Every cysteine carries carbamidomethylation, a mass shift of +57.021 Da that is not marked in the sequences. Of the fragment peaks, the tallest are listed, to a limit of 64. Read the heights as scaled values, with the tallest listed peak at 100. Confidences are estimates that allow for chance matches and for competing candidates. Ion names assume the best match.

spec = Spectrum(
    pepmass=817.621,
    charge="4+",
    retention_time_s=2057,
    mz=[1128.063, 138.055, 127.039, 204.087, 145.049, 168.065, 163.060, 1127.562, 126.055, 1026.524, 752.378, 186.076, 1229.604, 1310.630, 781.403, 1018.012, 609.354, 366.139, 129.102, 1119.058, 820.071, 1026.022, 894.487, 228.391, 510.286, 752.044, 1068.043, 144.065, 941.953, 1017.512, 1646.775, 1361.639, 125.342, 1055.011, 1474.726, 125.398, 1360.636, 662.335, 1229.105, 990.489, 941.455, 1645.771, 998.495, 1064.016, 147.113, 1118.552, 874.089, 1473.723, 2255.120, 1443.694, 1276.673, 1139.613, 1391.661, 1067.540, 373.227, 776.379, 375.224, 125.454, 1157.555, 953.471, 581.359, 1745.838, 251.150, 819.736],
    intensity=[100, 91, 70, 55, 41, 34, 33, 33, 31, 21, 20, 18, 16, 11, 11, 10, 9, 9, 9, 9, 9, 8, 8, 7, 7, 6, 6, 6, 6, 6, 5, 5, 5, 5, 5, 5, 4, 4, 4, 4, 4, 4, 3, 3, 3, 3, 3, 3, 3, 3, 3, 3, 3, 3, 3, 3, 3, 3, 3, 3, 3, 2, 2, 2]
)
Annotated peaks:
  147.113 y1 +K
  375.224 y3 +VE
  662.335 y6 +GTE
  776.379 y7 +N
  1157.555 y10 +PFH
  373.227 b3 +KMI
  510.286 b4 +H
  609.354 b5 +V
  781.403 b7 +GD
  894.487 b8 +L
  129.102 y1-H2O
  581.359 a5
  138.055 ox HexNAc fragment
  144.065 ox HexNAc fragment
  168.065 ox HexNAc-2H2O
  186.076 ox HexNAc-H2O
  204.087 ox HexNAc
  366.139 ox HexHexNAc
  752.044 Y1³⁺
  819.736 Y2³⁺
  1026.022 Y0²⁺
  1127.562 Y1²⁺
  1229.105 Y2²⁺
Ranked matches:
1) KMIHVGDLPFHN(HexNAc2Hex5)GTEVEK, probability 90%
PTMs: an N-glycan of composition HexNAc2Hex5 on N12; Elemental formula: C137H219N27O62S; Share of listed intensity explained: 41%; Bonds covered: 9 of 17; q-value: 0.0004

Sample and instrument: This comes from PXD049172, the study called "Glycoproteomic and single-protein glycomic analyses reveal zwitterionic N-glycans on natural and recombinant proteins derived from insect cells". Organisms in this study: Spodoptera frugiperda and Trichoplusia ni. Recorded for this sample: strain: Sf9; material: whole cell lysate; medium: IPL-41 medium without additives; time: 4 days; extract: tryptic glycopeptides, IP-HILIC enriched; fraction: IP-HILIC fraction 35. The digest was prepared with trypsin. Instrument for these spectra: Orbitrap Exploris 480.